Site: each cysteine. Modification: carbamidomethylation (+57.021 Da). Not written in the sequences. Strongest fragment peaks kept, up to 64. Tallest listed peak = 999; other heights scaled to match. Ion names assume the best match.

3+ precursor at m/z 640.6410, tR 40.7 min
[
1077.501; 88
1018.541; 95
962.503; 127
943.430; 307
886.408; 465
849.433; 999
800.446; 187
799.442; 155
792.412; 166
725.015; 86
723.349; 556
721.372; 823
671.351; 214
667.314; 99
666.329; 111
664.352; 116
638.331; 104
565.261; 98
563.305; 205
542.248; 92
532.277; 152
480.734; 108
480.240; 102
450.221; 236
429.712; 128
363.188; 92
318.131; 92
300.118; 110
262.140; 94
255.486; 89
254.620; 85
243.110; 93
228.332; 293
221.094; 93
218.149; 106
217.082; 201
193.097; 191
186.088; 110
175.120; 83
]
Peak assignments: 262.140 [y2 +DK] | 363.188 [y3 +T] | 450.221 [y4 +S] | 563.305 [y5 +L] | 664.352 [y6 +T] | 721.372 [y7 +G] | 792.412 [y8 +A] | 849.433 [y9 +G] | 221.094 [b2 +YG] | 666.329 [b6] | 723.349 [b7 +G] | 886.408 [b8 +Y] | 943.430 [b9 +G] | 480.240 [y10-H2O²⁺] | 480.734 [y10-NH3²⁺] | 193.097 [a2] | 638.331 [a6] | 186.088 [GQ internal] | 217.082 [TD internal] | 243.110 [GQG internal]
Candidate peptides:
1) YGPKGYGYGQGAGTLSTDK [99%]
Modified residues: none; Calculated monoisotopic mass: 1918.9061 Da; Matched intensity: 68%; Protein: Cysteine and glycine-rich protein 1 (Csrp1, P97315); Location: 66-84

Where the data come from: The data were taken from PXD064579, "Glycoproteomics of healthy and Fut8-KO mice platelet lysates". The analysed material came from Mus musculus. Experimental condition: material: platelet lysate; extract: HILIC glycopeptide enrichment of tryptic peptides. Digest: trypsin. Data were collected with HCD fragmentation on Orbitrap Exploris 480.